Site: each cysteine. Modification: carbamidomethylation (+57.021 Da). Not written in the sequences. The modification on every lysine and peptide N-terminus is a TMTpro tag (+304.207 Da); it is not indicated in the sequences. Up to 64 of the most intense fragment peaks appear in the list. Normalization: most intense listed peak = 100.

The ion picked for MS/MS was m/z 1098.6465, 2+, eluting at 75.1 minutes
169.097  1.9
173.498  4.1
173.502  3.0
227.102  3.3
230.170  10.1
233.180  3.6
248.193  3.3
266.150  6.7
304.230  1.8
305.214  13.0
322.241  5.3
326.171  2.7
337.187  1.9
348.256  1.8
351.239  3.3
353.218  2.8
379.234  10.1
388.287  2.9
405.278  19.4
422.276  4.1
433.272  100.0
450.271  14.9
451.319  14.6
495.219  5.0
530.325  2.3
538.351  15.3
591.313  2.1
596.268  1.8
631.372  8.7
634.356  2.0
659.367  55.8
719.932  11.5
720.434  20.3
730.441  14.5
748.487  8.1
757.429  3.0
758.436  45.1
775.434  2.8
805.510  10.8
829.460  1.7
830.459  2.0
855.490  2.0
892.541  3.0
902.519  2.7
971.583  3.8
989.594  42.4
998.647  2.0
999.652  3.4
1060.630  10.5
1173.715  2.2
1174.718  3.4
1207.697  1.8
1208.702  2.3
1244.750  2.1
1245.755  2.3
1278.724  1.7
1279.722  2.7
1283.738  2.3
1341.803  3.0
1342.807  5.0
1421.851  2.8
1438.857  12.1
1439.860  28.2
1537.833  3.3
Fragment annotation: 433.272 = b1, 659.367 = b3, 758.436 = b4, 989.594 = y7, 405.278 = a1, 538.351 = y2, 450.271 = internal-PPALA, 451.319 = y1, 730.441 = a4, 305.214 = cleaved tag, 1438.857 = y12, 719.932 = y12²⁺, 805.510 = y5, 1060.630 = y8, 379.234 = internal-PPAL, 631.372 = a3, 748.487 = y4, 266.150 = internal-PPA, 971.583 = y7-H2O, 227.102 = internal-PE, 1341.803 = y11, 892.541 = y6, 353.218 = internal-PALA, 326.171 = internal-PEV, 1208.702 = b9 13C, 1245.755 = y10 13C, 530.325 = b2, 1173.715 = y9, 1244.750 = y10, 591.313 = internal-PEVPPA, 855.490 = b5, 169.097 = internal-PA, 1207.697 = b9
Top hit: QPEVPPALAPSGPLSK (very high, 99%)
Mods: only the fixed ones | Calculated mass: 2195.2811 Da | Mass error: -1.2 ppm | Share of listed intensity explained: 76% | Bonds covered: 14 of 15 | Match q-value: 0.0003 | Observed mass: 2195.278 Da

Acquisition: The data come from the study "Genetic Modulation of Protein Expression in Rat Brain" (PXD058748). The specimen is from Rattus norvegicus. Experimental condition: material: whole brain. The peptides result from digestion with trypsin. Spectra from Orbitrap Fusion, fragmentation method HCD.